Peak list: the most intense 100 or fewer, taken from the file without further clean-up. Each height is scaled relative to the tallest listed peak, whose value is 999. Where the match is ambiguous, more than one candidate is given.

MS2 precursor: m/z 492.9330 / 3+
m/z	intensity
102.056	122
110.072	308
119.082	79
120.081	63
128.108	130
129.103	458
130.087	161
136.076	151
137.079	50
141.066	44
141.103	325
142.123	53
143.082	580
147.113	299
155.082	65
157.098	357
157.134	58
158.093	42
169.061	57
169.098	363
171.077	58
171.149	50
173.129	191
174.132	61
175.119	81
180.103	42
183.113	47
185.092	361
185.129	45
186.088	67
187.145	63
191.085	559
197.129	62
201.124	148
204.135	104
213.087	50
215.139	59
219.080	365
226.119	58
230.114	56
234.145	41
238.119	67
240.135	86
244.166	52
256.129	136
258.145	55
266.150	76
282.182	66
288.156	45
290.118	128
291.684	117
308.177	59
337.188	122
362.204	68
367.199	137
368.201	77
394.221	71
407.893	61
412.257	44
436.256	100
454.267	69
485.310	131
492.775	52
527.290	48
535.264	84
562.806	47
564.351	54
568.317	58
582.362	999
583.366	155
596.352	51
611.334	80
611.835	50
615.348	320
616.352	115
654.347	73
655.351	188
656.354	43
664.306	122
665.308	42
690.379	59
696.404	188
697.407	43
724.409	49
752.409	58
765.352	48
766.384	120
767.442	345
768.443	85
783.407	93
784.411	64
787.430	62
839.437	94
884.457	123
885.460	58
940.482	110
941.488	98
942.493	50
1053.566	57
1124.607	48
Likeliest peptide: SPAPAITSHPGVTNK
Estimated confidence: confident, 99%
Mods: none | Monoisotopic mass: 1475.7732 Da | Precursor mass error: +2.7 ppm | Bonds covered: 10 of 14 | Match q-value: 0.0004 | Protein's organism: Sparus aurata | Neutral mass: 1475.777 Da | Termini: one end was not made by the enzyme | Residues whose order the peaks leave open: S1-P2, P10-V12, T13-N14
Matched peaks:
ion	m/z
y1	147.113
y3	362.204
y6	615.348
y6(2+)	308.177
y7	752.409
y8	839.437
y9	940.482
y10	1053.566
y10(2+)	527.290
y11	1124.607
y11(2+)	562.806
y12(2+)	611.334
y12(3+)	407.893
b2	185.092
b3	256.129
y1-H2O	129.103
y1-NH3	130.087
b3-H2O	238.119
a2	157.098
int APA	240.135
int GVT	258.145
int PAP	266.150
int PAI	282.182
int PAPA	337.188
imm(H)	110.072
y12(2+) M+1	611.835
y6 M+1	616.352
y9 M+1	941.488
y9 M+2	942.493

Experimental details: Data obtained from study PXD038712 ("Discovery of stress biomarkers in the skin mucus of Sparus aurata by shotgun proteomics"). Sample from Sparus aurata. Sample conditions: material: skin mucus; treatment: hypoxia. The digest was prepared with trypsin. The instrument used was Q Exactive.